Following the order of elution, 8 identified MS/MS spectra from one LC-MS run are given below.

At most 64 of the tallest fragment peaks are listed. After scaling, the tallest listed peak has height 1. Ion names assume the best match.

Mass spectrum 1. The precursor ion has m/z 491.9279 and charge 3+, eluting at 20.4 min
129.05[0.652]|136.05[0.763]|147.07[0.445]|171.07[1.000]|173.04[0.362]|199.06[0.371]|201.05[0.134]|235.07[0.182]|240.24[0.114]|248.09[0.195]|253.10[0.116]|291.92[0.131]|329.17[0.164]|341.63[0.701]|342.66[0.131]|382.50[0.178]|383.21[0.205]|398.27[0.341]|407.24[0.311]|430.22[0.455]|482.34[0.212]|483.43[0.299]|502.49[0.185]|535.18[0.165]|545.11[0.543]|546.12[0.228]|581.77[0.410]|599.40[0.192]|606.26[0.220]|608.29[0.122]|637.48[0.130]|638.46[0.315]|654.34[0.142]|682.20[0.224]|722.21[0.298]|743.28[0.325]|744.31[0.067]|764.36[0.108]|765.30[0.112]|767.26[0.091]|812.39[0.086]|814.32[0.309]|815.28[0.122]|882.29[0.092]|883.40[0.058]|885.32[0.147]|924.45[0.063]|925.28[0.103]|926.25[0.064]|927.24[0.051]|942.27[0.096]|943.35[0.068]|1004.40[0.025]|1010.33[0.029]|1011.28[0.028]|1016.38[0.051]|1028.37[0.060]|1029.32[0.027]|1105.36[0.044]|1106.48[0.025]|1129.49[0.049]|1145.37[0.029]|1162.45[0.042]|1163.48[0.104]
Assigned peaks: 147.07 [y1 +K], 248.09 [y2 +T], 535.18 [y5 +DTA], 606.26 [y6 +A], 743.28 [y7 +H], 814.32 [y8 +A], 942.27 [y9 +Q], 1105.36 [y10 +Y], 1162.45 [y11 +G], 581.77 [y11^2], 638.46 [y12^2 +I], 199.06 [b2 +VV], 129.05 [y1-18], 924.45 [y9-18], 1145.37 [y11-17], 171.07 [a2], 136.05 [Y immonium], 744.31 [y7 iso1], 815.28 [y8 iso1], 943.35 [y9 iso1], 1106.48 [y10 iso1]
Peptide: VVIGYQAHADTATK, 99%
Mass error: -0.3 ppm | Explained intensity: 44% | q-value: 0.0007 | Order taken from the database: D10-A12

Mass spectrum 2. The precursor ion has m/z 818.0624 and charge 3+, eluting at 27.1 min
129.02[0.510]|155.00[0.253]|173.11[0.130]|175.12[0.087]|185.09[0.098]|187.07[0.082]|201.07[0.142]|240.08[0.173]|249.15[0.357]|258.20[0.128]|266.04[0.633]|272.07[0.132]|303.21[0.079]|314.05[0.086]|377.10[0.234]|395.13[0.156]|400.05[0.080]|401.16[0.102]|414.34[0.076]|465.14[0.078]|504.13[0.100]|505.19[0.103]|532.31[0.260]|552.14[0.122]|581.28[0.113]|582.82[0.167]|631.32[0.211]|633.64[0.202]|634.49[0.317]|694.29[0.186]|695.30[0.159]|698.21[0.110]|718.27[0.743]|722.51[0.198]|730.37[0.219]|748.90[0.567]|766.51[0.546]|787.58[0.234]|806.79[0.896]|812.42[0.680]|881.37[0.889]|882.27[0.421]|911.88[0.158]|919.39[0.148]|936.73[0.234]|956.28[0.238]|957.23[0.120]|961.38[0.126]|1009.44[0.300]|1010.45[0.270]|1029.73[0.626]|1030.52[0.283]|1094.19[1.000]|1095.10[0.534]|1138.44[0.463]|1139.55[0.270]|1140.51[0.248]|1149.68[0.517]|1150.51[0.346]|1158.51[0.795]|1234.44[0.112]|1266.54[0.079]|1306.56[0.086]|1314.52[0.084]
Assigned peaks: 175.12 [y1 +R], 303.21 [y2 +Q], 532.31 [y4 +TQ], 631.32 [y5 +V], 718.27 [y6 +S], 881.37 [y7 +Y], 1009.44 [y8 +K], 505.19 [y8^2], 1138.44 [y9 +E], 1266.54 [y10 +K], 633.64 [y10^2], 698.21 [y11^2 +E], 748.90 [y12^2 +T], 806.79 [y13^2 +D], 936.73 [y15^2 +IF], 1029.73 [y17^2 +GE], 1094.19 [y18^2 +E], 1158.51 [y19^2 +Q], 266.04 [b2 +HQ], 395.13 [b3 +E], 694.29 [b6 +GEI], 956.28 [b8 +FD], 1314.52 [b11 +TEK], 722.51 [b12^2 +E], 911.88 [b15^2 +KYS], 961.38 [b16^2 +V], 377.10 [b3-18], 882.27 [y7 iso1], 957.23 [b8 iso1]
Peptide: HQEGEIFDTEKEKYSVTQQR, 99%
Mass error: -0.5 ppm | Explained intensity: 56% | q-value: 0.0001 | Order taken from the database: G4-E5, T17-Q18

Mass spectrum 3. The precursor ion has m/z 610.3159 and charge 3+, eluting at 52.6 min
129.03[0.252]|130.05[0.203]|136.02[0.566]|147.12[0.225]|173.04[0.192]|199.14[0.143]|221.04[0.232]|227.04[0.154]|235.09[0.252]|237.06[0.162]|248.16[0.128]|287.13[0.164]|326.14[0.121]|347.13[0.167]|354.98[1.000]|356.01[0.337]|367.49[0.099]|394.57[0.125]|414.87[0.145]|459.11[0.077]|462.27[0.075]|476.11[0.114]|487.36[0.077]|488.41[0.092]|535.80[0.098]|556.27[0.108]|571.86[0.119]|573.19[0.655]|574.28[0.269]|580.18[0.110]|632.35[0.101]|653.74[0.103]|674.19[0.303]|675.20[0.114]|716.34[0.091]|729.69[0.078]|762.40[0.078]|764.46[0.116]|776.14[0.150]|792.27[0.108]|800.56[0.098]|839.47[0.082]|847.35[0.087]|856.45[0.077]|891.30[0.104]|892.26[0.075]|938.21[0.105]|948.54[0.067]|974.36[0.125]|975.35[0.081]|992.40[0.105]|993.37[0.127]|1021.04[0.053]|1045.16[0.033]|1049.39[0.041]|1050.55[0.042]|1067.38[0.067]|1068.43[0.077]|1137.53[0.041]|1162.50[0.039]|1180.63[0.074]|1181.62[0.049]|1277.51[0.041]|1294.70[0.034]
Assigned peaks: 147.12 [y1 +K], 248.16 [y2 +T], 347.13 [y3 +V], 476.11 [y4 +E], 573.19 [y5 +P], 287.13 [y5^2], 674.19 [y6 +T], 1067.38 [y9 +ETY], 1180.63 [y10 +L], 716.34 [y12^2 +HL], 764.46 [y13^2 +P], 173.04 [b2 +AT], 762.40 [b7], 891.30 [b8 +E], 992.40 [b9 +T], 129.03 [y1-18], 459.11 [y4-17], 556.27 [y5-17], 1049.39 [y9-18], 1050.55 [y9-17], 1162.50 [y10-18], 974.36 [b9-18], 1137.53 [b10-18], 136.02 [Y immonium], 574.28 [y5 iso1], 675.20 [y6 iso1], 892.26 [b8 iso1], 975.35 [b9-18 iso1], 1181.62 [y10 iso1]
Peptide: ATEPHLLETYTPEVTK, 99%
Mass error: +0.2 ppm | Explained intensity: 47% | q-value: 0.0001 | Order taken from the database: A1-T2, H5-L6

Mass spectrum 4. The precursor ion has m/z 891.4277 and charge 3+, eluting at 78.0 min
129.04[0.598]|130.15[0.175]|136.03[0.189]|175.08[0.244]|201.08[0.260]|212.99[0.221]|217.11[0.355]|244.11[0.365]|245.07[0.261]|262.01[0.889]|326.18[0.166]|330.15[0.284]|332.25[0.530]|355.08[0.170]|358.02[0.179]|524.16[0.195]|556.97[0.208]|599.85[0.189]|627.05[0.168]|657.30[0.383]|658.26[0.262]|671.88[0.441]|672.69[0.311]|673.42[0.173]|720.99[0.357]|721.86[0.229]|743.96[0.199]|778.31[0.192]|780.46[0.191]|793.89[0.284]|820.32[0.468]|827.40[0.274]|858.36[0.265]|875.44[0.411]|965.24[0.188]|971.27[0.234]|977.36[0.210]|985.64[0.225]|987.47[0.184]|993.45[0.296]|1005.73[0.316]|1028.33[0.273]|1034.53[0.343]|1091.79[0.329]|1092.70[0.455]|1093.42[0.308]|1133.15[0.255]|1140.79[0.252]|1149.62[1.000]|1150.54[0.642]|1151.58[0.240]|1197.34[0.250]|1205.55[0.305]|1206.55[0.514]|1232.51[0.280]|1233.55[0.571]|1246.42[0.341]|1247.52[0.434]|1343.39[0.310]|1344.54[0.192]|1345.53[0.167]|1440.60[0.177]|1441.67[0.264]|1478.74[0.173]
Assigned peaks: 332.25 [y3 +GQK], 657.30 [y6 +PLD], 820.32 [y7 +Y], 1034.53 [y9 +VD], 1246.42 [y11 +PD], 1343.39 [y12 +P], 1440.60 [y13 +P], 720.99 [y13^2], 977.36 [y17^2], 1091.79 [y20^2 +GTA], 1206.55 [y22^2 +LD], 262.01 [b2 +FN], 1232.51 [b11], 129.04 [y1-18], 244.11 [b2-18], 358.02 [b3-17], 987.47 [b9-17], 1149.62 [y21^2 or y10], 136.03 [Y immonium], 1344.54 [y12 iso1]
Peptide: FNLDGTAERPMPPPDVDYPLDGQK, 90%
Mass error: +0.9 ppm | Explained intensity: 40% | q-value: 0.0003 | Order taken from the database: F1-N2, L3-D4, G5-A7, E8-M11, P14-D15, V16-D17, P19-D21, G22-K24

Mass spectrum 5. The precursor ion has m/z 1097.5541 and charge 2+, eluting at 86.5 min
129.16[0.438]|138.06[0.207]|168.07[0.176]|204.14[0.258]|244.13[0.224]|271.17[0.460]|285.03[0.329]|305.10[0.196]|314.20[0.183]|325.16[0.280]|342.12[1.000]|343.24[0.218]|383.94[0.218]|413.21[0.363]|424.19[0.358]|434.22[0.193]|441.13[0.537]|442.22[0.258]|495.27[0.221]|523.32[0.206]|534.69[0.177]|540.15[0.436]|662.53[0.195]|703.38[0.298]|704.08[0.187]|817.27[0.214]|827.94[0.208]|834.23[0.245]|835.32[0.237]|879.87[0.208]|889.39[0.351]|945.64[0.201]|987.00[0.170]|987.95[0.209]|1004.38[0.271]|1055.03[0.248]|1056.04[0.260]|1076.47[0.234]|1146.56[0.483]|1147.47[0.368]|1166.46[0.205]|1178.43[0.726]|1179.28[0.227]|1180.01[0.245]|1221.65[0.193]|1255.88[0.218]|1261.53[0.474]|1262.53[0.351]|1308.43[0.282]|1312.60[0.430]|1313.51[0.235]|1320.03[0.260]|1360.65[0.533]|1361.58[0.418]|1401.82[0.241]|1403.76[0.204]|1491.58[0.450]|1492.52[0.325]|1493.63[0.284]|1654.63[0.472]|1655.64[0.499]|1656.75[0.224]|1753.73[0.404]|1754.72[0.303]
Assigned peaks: 305.10 [y3 +ASK], 434.22 [y4 +E], 889.39 [y8], 1004.38 [y9 +D], 1146.56 [y11 +AA], 1261.53 [y12 +D], 1360.65 [y13 +V], 1491.58 [y14 +M], 1654.63 [y15 +Y], 827.94 [y15^2], 1753.73 [y16 +V], 271.17 [b3 +GVN], 342.12 [b4 +A], 441.13 [b5 +V], 540.15 [b6 +V], 703.38 [b7 +Y], 834.23 [b8 +M], 945.64 [b18^2], 325.16 [b4-17], 424.19 [b5-17], 523.32 [b6-17], 817.27 [b8-17], 314.20 [a4], 413.21 [a5], 129.16 [a2 or y1-18], 1147.47 [y11 iso1], 1262.53 [y12 iso1], 1361.58 [y13 iso1], 1492.52 [y14 iso1], 1655.64 [y15 iso1], 1754.72 [y16 iso1]
Peptide: GVNAVVYMVDAADLDKVEASK, 99%
Mass error: -2.3 ppm | Explained intensity: 58% | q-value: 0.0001 | Order taken from the database: G1-N3, L14-V17, A19-K21

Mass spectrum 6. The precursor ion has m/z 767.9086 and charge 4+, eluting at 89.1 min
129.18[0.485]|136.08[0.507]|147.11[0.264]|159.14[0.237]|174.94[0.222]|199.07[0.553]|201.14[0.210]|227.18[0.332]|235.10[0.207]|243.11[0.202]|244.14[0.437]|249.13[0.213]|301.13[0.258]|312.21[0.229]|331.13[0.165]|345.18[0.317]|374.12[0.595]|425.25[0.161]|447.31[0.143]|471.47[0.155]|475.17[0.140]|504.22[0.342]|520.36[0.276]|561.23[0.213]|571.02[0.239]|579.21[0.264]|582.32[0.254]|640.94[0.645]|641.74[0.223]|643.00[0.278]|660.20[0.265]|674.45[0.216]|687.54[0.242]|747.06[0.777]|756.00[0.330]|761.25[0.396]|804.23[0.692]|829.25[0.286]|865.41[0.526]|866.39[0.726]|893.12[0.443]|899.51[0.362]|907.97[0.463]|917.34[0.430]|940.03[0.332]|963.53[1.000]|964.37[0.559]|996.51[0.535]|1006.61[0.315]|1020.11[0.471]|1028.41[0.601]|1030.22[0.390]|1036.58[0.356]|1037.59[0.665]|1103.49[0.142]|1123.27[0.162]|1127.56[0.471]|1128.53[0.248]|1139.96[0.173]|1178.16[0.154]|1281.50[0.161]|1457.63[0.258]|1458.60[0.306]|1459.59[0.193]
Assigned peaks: 147.11 [y1 +K], 244.14 [y2 +P], 345.18 [y3 +T], 579.21 [y5 +YA], 747.06 [y7 +PA], 374.12 [y7^2], 804.23 [y8 +G], 917.34 [y9 +L], 1030.22 [y10 +L], 907.97 [y24^3], 235.10 [b2 +AY], 504.22 [b4 +LR], 865.41 [b7 +DFV], 1028.41 [b8 +Y], 1127.56 [b9 +V], 1457.63 [b12 +SQD], 899.51 [b15^2 +PKD], 963.53 [b16^2 +Q], 1020.11 [b17^2 +L], 756.00 [b19^3 +LL], 561.23 [y5-18], 136.08 [Y immonium], 1128.53 [b9 iso1]
Peptide: AYLRDFVYVSQDPKDQLLLGPAYATPK, 99%
Mass error: +1.1 ppm | Explained intensity: 45% | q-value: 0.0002 | From protein: Trifunctional enzyme subunit beta, mitochondrial (hadhb.S, A0A1L8G607) | Species: Xenopus laevis | Order taken from the database: A1-Y2, D5-V7, S10-D12, P13-D15, P21-A22, Y23-A24

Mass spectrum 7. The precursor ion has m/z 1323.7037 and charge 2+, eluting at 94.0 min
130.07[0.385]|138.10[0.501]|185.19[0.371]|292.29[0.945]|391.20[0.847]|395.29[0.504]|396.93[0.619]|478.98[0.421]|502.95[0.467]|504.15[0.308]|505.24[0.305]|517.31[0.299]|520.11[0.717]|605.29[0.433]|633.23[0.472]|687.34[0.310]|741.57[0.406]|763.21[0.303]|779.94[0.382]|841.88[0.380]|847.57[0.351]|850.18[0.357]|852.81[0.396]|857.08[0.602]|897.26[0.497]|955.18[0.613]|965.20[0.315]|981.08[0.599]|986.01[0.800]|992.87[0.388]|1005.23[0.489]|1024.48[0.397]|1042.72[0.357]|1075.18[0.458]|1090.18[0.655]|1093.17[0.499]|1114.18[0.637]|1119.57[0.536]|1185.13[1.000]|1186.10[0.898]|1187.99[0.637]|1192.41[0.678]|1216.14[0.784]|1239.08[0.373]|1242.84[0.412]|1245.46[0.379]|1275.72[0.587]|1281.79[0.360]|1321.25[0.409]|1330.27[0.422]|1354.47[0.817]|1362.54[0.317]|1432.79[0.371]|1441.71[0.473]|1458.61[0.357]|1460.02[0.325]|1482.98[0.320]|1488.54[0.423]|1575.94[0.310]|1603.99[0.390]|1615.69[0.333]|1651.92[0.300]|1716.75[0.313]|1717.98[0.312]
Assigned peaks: 517.31 [y5], 687.34 [y13^2], 1615.69 [y15 +EL], 292.29 [b3 +PGH], 391.20 [b4 +V], 520.11 [b5 +E], 633.23 [b6 +L], 1716.75 [b16]
Peptide: PGHVELPTAEELSVQELNVSSAVLK, 90%
Mass error: +0.6 ppm | Explained intensity: 14% | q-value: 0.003 | From protein: NADH dehydrogenase [ubiquinone] 1 alpha subcomplex subunit 8 (ndufa8.L, Q3B8C6) | Species: Xenopus laevis | Order taken from the database: P1-H3, P7-E10, E11-L12, S13-E16, L17-S20, S21-K25

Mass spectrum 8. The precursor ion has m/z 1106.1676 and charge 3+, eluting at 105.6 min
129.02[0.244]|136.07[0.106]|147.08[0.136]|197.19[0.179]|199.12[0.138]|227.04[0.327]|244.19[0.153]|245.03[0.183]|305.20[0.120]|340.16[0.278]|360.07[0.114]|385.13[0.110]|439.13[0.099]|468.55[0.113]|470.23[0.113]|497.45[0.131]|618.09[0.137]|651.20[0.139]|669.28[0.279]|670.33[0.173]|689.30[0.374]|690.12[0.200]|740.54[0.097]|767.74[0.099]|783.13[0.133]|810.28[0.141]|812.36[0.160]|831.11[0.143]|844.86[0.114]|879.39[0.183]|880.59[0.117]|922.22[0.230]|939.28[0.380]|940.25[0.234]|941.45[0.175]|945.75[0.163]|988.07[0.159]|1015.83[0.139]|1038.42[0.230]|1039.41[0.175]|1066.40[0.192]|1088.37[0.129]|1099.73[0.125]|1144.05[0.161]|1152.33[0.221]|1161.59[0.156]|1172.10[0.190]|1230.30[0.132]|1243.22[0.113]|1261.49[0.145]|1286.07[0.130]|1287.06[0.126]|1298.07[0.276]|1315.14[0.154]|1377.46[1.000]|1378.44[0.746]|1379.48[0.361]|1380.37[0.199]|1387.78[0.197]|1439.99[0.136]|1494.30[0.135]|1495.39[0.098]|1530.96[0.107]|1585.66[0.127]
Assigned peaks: 147.08 [y1 +K], 305.20 [y3 +AS], 810.28 [y7], 939.28 [y8 +E], 1038.42 [y9 +V], 1377.46 [y12 +PEL], 689.30 [y12^2], 199.12 [b2 +[-17.0265]-QS], 669.28 [b7], 879.39 [b9 +PL], 1585.66 [b30^2], 129.02 [y1-18], 651.20 [b7-18], 385.13 [a4], 470.23 [y8^2 or b5], 940.25 [y8 iso1], 1039.41 [y9 iso1], 1378.44 [y12 iso1]
Peptide: [-17.0265]-QSVDGKAPLASGEEEDDEVPELVENFDEASK, 90%
Mass error: +0.6 ppm | Explained intensity: 40% | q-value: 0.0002 | Order taken from the database: Q1-S2, V3-A7, P8-L9, A10-V19, P20-L22, N25-E28, A29-S30

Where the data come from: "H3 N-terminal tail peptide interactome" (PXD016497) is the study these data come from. Derived from Xenopus laevis. Conditions of this sample: material: egg extract; extract: biotinylated H3.3 N-terminal tail peptide pull-down, streptavidin beads. Enzyme used for proteolysis: trypsin. The measurements used Orbitrap Fusion as the mass spectrometer and HCD for fragmentation. Fragment tolerance: 0.5 m/z.